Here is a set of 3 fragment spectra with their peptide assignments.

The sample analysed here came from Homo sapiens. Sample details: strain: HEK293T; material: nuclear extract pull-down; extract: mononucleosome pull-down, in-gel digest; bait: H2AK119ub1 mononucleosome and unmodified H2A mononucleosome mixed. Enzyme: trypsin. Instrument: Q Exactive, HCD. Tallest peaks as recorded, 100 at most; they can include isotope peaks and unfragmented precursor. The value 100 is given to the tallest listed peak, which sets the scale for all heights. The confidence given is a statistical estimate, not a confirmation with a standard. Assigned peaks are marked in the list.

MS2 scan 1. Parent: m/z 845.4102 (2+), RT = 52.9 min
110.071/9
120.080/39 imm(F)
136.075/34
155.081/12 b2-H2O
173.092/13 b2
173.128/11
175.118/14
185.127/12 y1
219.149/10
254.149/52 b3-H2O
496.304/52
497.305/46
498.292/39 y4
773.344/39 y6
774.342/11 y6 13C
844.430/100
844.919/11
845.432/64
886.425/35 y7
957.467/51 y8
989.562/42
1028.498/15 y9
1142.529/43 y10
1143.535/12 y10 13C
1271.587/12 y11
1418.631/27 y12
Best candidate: ATVFENAAIC[+57.0215]DEIAR[+10.0083]
Assignment confidence: firm
Precursor mass error: -0.5 ppm; Cleavages seen: 10 of 14; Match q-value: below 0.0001; Protein: Transforming growth factor beta regulator 1 (TBRG1, Q3YBR2)

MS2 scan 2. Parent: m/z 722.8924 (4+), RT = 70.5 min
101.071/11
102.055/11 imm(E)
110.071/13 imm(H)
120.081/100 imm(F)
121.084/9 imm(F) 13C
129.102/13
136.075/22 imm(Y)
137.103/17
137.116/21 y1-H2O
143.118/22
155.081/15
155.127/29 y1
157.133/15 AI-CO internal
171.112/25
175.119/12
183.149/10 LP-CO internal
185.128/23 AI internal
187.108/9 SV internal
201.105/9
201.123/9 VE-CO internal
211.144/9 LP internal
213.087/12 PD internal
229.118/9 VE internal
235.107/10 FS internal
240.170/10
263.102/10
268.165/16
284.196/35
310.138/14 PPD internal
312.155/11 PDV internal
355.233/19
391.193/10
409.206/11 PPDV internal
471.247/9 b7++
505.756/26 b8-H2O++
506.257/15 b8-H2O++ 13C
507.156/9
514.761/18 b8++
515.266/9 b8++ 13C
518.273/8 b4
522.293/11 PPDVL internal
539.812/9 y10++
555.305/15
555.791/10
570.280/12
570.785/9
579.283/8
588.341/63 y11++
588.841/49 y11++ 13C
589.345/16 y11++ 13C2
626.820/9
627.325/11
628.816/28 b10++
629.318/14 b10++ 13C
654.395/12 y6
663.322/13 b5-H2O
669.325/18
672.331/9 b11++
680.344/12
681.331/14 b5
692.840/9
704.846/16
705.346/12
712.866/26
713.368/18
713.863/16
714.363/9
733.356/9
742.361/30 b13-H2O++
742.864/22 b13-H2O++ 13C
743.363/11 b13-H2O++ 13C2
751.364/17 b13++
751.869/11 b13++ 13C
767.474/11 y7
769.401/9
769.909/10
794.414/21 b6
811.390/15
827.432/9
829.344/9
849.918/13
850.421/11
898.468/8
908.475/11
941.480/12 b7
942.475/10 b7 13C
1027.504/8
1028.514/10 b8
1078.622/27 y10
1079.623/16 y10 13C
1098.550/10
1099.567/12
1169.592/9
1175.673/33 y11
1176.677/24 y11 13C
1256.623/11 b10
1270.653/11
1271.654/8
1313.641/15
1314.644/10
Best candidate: VR[+10.0083]DHYIFSVESTGVLPPDVLVSEAIK[+8.0142]
Assignment confidence: firm
Precursor mass error: -1.6 ppm; Cleavages seen: 13 of 25; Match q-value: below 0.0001; Protein: DNA-directed RNA polymerases I and III subunit RPAC1 (POLR1C, O15160)

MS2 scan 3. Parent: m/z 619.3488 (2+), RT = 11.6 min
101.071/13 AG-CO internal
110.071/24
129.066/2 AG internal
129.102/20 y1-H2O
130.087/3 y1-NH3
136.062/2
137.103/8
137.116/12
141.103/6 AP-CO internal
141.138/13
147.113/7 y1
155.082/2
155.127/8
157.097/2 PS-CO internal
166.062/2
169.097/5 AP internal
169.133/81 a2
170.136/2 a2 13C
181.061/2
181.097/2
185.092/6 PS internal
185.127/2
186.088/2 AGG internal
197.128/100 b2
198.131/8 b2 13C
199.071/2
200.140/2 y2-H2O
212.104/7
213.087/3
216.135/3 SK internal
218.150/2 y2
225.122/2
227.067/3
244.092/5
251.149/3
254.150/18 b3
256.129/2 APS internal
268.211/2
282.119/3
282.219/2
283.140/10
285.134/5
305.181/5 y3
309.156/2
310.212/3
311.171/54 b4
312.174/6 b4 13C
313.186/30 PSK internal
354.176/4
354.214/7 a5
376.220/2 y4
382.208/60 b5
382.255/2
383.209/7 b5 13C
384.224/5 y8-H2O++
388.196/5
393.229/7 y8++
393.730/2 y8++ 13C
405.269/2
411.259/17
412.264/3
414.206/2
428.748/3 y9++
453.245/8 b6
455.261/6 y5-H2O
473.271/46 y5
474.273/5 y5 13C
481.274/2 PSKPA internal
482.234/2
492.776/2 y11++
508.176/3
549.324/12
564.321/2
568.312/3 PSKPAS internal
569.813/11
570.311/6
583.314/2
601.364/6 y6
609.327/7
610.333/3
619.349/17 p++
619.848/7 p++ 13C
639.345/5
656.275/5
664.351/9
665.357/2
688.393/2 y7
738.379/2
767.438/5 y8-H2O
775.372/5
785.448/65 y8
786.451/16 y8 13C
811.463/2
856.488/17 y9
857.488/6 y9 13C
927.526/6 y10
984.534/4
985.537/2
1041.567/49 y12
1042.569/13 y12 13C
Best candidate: [+26.0157]-VAGGAAPSKPASAK
Assignment confidence: good
Precursor mass error: +0.3 ppm; Cleavages seen: 12 of 13; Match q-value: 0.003; Protein: Nucleolar and coiled-body phosphoprotein 1 (NOLC1, Q14978)